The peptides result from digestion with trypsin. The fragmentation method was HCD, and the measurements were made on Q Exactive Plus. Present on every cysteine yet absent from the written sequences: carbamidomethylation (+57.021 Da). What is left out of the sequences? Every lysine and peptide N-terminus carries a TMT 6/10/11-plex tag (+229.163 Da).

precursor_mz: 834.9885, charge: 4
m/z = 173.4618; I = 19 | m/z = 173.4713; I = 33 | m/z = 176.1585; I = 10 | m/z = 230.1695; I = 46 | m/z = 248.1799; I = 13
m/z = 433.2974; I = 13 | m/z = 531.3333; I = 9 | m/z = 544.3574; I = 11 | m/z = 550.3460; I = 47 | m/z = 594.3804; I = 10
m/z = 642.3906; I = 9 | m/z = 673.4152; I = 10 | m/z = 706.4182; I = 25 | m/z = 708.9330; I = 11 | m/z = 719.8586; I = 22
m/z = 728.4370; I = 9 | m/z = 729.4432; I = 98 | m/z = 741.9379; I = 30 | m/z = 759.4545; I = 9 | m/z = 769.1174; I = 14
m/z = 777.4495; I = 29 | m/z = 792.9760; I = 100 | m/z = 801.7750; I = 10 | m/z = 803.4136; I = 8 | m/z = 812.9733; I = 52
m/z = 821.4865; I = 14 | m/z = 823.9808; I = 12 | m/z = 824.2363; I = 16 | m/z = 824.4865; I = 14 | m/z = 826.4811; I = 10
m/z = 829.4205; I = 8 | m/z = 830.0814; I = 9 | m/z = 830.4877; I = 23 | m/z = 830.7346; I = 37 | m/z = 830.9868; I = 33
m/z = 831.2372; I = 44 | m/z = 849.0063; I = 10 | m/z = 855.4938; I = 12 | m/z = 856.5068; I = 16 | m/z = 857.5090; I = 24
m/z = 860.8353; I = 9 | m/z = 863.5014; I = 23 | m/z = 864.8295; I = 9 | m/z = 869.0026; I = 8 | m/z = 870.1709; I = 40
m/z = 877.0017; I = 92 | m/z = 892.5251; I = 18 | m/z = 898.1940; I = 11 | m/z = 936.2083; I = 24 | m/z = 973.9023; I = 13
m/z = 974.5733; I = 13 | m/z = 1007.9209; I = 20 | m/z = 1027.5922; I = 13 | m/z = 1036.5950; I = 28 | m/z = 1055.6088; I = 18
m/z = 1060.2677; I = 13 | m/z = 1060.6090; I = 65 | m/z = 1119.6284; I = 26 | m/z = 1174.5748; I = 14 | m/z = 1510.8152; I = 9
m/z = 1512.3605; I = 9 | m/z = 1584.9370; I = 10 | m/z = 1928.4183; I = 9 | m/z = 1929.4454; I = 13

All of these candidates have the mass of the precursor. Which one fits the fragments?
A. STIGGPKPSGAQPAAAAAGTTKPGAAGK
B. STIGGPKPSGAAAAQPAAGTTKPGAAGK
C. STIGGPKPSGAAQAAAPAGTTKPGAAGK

STIGGPKPSGAAAAQPAAGTTKPGAAGK, choice B. Number of matched b and y ions: 15 for A, 22 for B and 19 for C.

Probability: 0.99
Peak labels: 230.1695 [cleaved tag], 433.2974 [y2], 531.3333 [b3], 550.3460 [b7++], 594.3804 [y8++], 642.3906 [b9++], 673.4152 [y10++], 706.4182 [b11++], 708.9330 [y11++], 729.4432 [y6], 741.9379 [b12++], 777.4495 [b13++], 792.9760 [y13++], 812.9733 [b14++], 830.4877 [precursor-H2O++++], 830.7346 [precursor-NH3++++], 830.9868 [precursor-NH3++++ 13C], 831.2372 [precursor-NH3++++ 13C2], 870.1709 [b22+++], 877.0017 [b15++], 892.5251 [y15++], 898.1940 [y23+++], 936.2083 [y25+++], 973.9023 [y26+++], 1027.5922 [y19++], 1119.6284 [y21++], 1584.9370 [y13]